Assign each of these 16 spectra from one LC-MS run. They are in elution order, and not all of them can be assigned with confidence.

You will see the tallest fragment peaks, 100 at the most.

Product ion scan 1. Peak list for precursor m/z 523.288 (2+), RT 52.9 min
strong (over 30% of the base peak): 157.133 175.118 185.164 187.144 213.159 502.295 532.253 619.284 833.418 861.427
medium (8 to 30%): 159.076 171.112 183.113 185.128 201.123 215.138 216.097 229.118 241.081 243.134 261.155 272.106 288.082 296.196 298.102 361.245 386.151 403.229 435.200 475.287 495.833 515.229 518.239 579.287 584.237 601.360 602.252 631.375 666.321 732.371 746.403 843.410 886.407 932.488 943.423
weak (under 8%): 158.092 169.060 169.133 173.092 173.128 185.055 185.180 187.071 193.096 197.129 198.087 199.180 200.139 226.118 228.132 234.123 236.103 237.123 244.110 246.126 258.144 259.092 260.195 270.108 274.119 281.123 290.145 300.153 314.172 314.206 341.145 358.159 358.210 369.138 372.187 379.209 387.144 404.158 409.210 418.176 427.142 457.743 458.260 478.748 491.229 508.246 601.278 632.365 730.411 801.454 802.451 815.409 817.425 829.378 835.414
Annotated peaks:
ion	m/z
y3	261.155
y4	358.210
y5	532.253
y7	732.371
y8	833.418
y9	932.488
b2	213.159
b3	314.206
y5-NH3	515.229
y8-H2O	815.409
y9-H2O(2+)	457.743
b3-H2O	296.196
a2	185.164
int C[+71.0371]PGG	386.151
Sequence: IVTSLC[+71.0371]PGGK
Match confidence: low, 50%
Lower-ranked matches: IVTLSC[+71.0371]PGGK - low, 40%
Two adjacent residues could be the other way round.
Precursor neutral mass: 1044.561 Da

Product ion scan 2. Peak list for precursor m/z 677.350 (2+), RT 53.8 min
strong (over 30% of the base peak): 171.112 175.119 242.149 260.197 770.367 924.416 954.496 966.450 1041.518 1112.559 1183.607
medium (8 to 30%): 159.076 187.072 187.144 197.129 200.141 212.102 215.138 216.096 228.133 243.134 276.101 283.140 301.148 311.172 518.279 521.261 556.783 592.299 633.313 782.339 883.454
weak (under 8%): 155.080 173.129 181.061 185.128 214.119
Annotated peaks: none made
Sequence: not identified
Precursor neutral mass: 1352.685 Da

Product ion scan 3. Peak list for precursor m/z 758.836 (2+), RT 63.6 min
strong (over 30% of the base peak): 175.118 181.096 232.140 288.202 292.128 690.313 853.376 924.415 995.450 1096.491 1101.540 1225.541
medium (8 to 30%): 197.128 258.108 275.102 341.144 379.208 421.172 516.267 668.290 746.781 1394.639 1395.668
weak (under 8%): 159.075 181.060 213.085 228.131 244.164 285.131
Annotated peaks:
ion	m/z
y1	175.118
y2	232.140
y3	379.208
y4	516.267
y5	690.313
y6	853.376
y7	924.415
y8	995.450
y9	1096.491
y10	1225.541
b2	292.128
b3	421.172
b2-NH3	275.102
int QE	258.108
Sequence: YQETAAYC[+71.0371]HFGR
Match confidence: high, 90%
Explained intensity: 71%
Precursor neutral mass: 1515.657 Da

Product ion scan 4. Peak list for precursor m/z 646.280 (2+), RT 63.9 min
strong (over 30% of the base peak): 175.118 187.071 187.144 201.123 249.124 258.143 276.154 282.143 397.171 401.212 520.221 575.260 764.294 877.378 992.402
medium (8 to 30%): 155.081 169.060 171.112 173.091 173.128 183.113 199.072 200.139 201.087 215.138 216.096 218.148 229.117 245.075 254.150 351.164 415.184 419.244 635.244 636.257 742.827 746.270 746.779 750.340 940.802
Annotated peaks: none made
Sequence: unassigned
Precursor neutral mass: 1290.545 Da

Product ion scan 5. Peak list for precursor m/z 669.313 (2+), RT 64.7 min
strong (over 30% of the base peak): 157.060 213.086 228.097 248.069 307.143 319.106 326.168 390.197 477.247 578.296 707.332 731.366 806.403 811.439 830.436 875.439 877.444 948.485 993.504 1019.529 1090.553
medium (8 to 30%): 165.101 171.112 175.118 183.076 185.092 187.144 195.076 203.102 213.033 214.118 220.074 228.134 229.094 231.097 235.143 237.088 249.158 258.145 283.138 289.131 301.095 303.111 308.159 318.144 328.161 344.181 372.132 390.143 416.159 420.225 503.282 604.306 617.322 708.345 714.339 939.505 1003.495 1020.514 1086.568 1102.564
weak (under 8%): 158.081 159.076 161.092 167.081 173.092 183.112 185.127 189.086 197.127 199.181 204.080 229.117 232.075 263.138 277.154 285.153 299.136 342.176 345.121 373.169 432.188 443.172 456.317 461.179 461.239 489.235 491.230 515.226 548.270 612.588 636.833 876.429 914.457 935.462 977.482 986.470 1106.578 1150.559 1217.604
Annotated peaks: none made
Sequence: unassigned
Precursor neutral mass: 1336.611 Da

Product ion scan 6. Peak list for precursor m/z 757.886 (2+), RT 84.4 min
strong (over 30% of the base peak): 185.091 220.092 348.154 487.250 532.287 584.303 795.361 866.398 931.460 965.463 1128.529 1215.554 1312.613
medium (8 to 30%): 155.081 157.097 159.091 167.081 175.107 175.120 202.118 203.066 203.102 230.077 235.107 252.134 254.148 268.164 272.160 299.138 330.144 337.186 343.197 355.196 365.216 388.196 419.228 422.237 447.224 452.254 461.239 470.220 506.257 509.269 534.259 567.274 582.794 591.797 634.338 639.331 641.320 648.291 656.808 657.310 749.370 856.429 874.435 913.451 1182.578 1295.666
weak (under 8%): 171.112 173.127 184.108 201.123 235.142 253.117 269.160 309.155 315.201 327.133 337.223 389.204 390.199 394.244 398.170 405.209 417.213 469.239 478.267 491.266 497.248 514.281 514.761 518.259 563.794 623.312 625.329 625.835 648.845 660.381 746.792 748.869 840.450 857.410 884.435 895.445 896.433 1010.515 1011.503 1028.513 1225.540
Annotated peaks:
ion	m/z
y2	220.092
y4	390.199
y5	487.250
y6	584.303
y7	641.320
b4	532.287
b7	874.435
b8	931.460
b9	1028.513
b9(2+)	514.761
b11	1182.578
b11(2+)	591.797
b12	1295.666
y2-NH3	203.066
y5-H2O	469.239
y5-NH3	470.220
y6-NH3	567.274
y7-H2O	623.312
y10-H2O	965.463
y12-NH3	1312.613
y12-NH3(2+)	656.808
b4-H2O	514.281
b7-H2O	856.429
b7-NH3	857.410
b8-H2O	913.451
b9-H2O	1010.515
b11-H2O(2+)	582.794
b12-H2O(2+)	639.331
prec-H2O(2+)	748.869
prec-NH3(2+)	749.370
int GP	155.081
int LG	171.112
int LS-CO	173.127
int LS	201.123
int DN	230.077
int GPP	252.134
int LGP	268.164
int GPPG	309.155
int PGLS	355.196
int LGPP	365.216
immonium W	159.091
y12-NH3(2+)+i	657.310
Sequence: KGW[+31.9898]KDNLGPPGLSN
Match confidence: low, 55%
Precursor neutral mass: 1513.757 Da

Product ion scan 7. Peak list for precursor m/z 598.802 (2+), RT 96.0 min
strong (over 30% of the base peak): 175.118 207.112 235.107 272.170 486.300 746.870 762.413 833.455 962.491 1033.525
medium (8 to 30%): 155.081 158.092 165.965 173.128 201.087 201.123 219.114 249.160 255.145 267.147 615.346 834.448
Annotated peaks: none made
Sequence: unknown
Precursor neutral mass: 1195.589 Da

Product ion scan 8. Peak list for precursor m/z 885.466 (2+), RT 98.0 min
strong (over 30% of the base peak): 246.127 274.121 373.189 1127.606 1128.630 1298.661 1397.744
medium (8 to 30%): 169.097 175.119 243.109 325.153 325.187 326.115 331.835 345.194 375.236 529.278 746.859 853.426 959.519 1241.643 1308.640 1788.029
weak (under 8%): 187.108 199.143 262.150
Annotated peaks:
ion	m/z
y1	175.119
y2	262.150
y3	375.236
y9	959.519
y11	1127.606
y12	1241.643
y13	1298.661
y14	1397.744
b2	274.121
b3	373.189
b5	529.278
a2	246.127
a3	345.194
int PA	169.097
int VV	199.143
Sequence: C[+71.0371]VVVGNPANTNAAILSR
Match confidence: moderate, 75%
Precursor neutral mass: 1768.917 Da

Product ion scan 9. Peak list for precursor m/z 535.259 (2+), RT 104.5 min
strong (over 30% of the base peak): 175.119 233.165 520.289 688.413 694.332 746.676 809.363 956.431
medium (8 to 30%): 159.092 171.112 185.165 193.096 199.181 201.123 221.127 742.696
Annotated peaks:
ion	m/z
y1	175.119
y4	520.289
y5	694.332
y6	809.363
y7	956.431
a2	233.165
Sequence: LFDC[+71.0371]PTFR
Match confidence: high, 90%
Explained intensity: 59%
Precursor neutral mass: 1068.503 Da

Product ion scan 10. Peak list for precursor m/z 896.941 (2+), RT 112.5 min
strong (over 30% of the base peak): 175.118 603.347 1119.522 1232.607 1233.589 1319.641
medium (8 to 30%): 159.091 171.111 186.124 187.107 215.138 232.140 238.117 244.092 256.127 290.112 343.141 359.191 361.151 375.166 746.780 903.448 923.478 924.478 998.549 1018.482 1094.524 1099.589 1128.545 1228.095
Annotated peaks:
ion	m/z
y1	175.118
y5	603.347
y8	903.448
y10	1119.522
y11	1232.607
y12	1319.641
b3	361.151
b9	1018.482
b3-H2O	343.141
int TL	215.138
int DQ	244.092
int C[+57.0215]TL	375.166
Sequence: VC[+57.0215]TLSITDQGDSDIIR
Match confidence: moderate, 75%
Precursor neutral mass: 1791.867 Da

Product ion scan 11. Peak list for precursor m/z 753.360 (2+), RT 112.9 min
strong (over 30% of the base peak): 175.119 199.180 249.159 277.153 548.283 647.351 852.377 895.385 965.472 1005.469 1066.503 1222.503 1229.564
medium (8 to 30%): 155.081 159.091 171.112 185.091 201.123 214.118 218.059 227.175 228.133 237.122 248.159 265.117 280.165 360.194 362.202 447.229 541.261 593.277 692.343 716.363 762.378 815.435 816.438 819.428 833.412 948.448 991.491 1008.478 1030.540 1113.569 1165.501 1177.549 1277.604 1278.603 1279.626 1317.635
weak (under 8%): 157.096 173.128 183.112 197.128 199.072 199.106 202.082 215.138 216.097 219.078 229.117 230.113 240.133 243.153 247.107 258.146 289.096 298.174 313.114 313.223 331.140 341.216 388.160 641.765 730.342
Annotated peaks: none made
Sequence: no reliable match
Precursor neutral mass: 1504.705 Da

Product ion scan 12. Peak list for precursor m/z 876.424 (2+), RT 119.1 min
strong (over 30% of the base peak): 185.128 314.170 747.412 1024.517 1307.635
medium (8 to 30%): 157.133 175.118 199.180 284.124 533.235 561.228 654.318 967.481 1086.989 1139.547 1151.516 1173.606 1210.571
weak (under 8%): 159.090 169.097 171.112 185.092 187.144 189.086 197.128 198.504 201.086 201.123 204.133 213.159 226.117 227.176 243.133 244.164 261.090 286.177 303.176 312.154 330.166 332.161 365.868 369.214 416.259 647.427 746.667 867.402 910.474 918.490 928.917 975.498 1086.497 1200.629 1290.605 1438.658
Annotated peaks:
ion	m/z
y1	175.118
y3	303.176
y4	416.259
y7	747.412
y8	910.474
y10	1024.517
y11	1139.547
y12	1210.571
y13	1307.635
y13(2+)	654.318
y14	1438.658
b2	185.128
b3	314.170
y13-NH3	1290.605
a2	157.133
a3	286.177
int PA	169.097
int LG	171.112
int AE	201.086
int EM	261.090
int PAD	284.124
int YPA	332.161
int PADGGY	561.228
Sequence: LAEMPADGGYPAYLGAR
Match confidence: moderate, 75%
Precursor neutral mass: 1750.833 Da

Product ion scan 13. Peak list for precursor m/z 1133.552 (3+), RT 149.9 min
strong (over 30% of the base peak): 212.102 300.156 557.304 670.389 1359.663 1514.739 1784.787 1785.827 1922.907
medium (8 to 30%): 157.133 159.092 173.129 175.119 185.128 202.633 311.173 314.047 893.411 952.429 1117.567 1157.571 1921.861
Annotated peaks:
ion	m/z
y1	175.119
y5	557.304
y6	670.389
y17	1921.861
y25(2+)	1359.663
y28(2+)	1514.739
b2	185.128
b3	300.156
y17-H2O(2+)	952.429
y21-H2O(2+)	1157.571
a2	157.133
int PN	212.102
int PNV	311.173
Sequence: ALDAPNVGEEAVVLVHPTC[+57.0215]GPTQED[+14.0157]DIPGEVR
Match confidence: very low, 15%
Lower-ranked matches: ALDAPNVGEEAVVLVHPTC[+57.0215]GPTQEDD[+14.0157]IPGEVR - very low, 15%; ALDAPNVGEEAVVLVHPTC[+57.0215]GPTQE[+14.0157]DDIPGEVR - very low, 10%
Too few site-determining ions to place the modification firmly.
Precursor neutral mass: 3397.634 Da

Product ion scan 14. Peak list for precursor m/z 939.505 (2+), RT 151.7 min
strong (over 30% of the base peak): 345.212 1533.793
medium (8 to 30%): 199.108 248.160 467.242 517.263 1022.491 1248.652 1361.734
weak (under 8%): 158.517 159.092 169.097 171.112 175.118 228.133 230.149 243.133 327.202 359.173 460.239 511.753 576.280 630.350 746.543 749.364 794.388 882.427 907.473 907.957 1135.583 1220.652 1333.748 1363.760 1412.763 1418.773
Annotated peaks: none made
Sequence: none found
Precursor neutral mass: 1876.995 Da

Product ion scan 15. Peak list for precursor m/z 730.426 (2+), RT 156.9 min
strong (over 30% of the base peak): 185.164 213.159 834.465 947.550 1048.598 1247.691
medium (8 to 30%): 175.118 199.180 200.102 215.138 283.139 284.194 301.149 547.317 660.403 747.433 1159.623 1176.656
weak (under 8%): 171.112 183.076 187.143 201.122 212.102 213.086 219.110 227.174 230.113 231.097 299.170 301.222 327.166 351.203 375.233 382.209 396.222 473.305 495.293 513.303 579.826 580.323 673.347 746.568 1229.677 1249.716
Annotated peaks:
ion	m/z
y1	175.118
y3	375.233
y5	547.317
y6	660.403
y7	747.433
y8	834.465
y9	947.550
y10	1048.598
y11	1176.656
y12	1247.691
b2	213.159
b3	284.194
b5	513.303
y11-NH3	1159.623
y11-H2O(2+)	579.826
y11-NH3(2+)	580.323
y12-H2O	1229.677
b5-H2O	495.293
a2	185.164
int VA	171.112
int TI-CO	187.143
int AQ	200.102
int IS	201.122
int QT-H2O	212.102
int TI	215.138
int QT	230.113
int AQT-H2O	283.139
int VAQ	299.170
int AQT	301.149
Sequence: LVAQTISSLTASLR
Match confidence: moderate, 75%
Precursor neutral mass: 1458.837 Da

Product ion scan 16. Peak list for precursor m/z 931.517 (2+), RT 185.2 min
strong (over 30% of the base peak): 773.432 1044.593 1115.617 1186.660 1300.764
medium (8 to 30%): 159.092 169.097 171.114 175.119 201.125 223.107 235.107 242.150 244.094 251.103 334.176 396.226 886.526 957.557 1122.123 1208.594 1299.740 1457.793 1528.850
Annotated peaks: none made
Sequence: not identified
Precursor neutral mass: 1861.019 Da

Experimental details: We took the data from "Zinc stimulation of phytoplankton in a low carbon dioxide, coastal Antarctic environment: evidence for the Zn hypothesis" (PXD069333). Shipboard incubation experiments with natural coastal Antarctic phytoplankton communities tested whether zinc, iron and vitamin B12 limit growth. Seawater was amended with iron, zinc, B12, combinations, or the iron chelator desferrioxamine B, and the biomass was analysed by metaproteomics to detect zinc and iron stress proteins. Sample details: organism: marine phytoplankton community (marine metagenome); material: seawater particulate biomass on GFF filter; setting: coastal Antarctic surface ocean, shipboard incubation. Protease for the digest: trypsin. The mass spectrometer was Orbitrap Fusion.